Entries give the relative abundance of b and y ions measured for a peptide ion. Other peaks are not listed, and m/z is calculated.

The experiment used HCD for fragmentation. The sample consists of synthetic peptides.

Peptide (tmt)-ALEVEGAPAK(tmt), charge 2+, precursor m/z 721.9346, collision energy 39
301.207: 490 (b1+),
376.276: 340 (y1+),
414.291: 310 (b2+),
447.313: 50 (y2+),
543.334: 709 (b3+),
544.366: 999 (y3+),
615.403: 140 (y4+),
642.402: 280 (b4+),
672.424: 340 (y5+),
771.445: 270 (b5+),
801.467: 230 (y6+),
828.466: 330 (b6+),
899.504: 340 (b7+),
900.535: 250 (y7+),
1029.578: 90 (y8+),
1067.593: 20 (b9+),
1142.662: 70 (y9+)

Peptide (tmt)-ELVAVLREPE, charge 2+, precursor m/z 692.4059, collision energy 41
148.060: 90 (y1+),
245.113: 579 (y2+),
359.213: 669 (b1+),
374.156: 10 (y3+),
472.297: 500 (b2+),
505.832: 260 (b7++),
530.257: 70 (y4+),
570.353: 100 (b8++),
571.365: 559 (b3+),
618.879: 20 (b9++),
642.402: 999 (b4+),
741.471: 539 (b5+),
813.446: 130 (y7+),
854.555: 140 (b6+),
912.515: 120 (y8+),
1025.599: 200 (y9+)

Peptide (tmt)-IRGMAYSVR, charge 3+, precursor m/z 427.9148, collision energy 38
175.119: 999 (y1+),
250.181: 150 (b2++),
262.645: 20 (y4++),
274.187: 80 (y2+),
278.692: 50 (b3++),
343.254: 360 (b1+),
361.219: 410 (y3+),
379.731: 200 (b5++),
461.263: 290 (b6++),
470.245: 50 (y8++),
504.779: 390 (b7++),
524.283: 360 (y4+),
554.313: 150 (b8++),
595.320: 280 (y5+),
726.360: 40 (y6+),
758.454: 30 (b5+),
783.382: 110 (y7+),
921.518: 30 (b6+),
1008.550: 30 (b7+)

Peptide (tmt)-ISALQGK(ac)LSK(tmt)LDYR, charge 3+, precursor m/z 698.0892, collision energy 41
175.119: 140 (y1+),
338.182: 999 (y2+),
343.254: 130 (b1+),
430.286: 90 (b2+),
453.209: 20 (y3+),
501.323: 140 (b3+),
566.293: 10 (y4+),
614.407: 90 (b4+),
675.901: 10 (y9++),
739.930: 10 (y10++),
742.466: 50 (b5+),
763.987: 20 (b10++),
799.488: 40 (b6+),
831.991: 10 (y12++),
875.507: 30 (y13++),
878.043: 110 (b12++),
959.574: 10 (b13++),
969.593: 60 (b7+),
1010.583: 20 (y6+),
1082.677: 10 (b8+),
1123.667: 20 (y7+),
1350.794: 20 (y9+)

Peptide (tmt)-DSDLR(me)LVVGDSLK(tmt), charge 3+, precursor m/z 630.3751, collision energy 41
345.197: 210 (b1+),
376.276: 380 (y1+),
415.732: 60 (b5++),
432.229: 60 (b2+),
472.274: 30 (b6++),
489.360: 80 (y2+),
521.808: 30 (b7++),
547.256: 999 (b3+),
576.392: 390 (y3+),
599.853: 30 (b9++),
657.367: 200 (b10++),
660.340: 140 (b4+),
671.935: 340 (y10++),
691.419: 60 (y4+),
700.883: 40 (b11++),
748.440: 280 (y5+),
757.425: 40 (b12++),
772.964: 40 (y12++),
847.509: 170 (y6+),
946.577: 80 (y7+),
1059.661: 50 (y8+),
1313.726: 20 (b10+)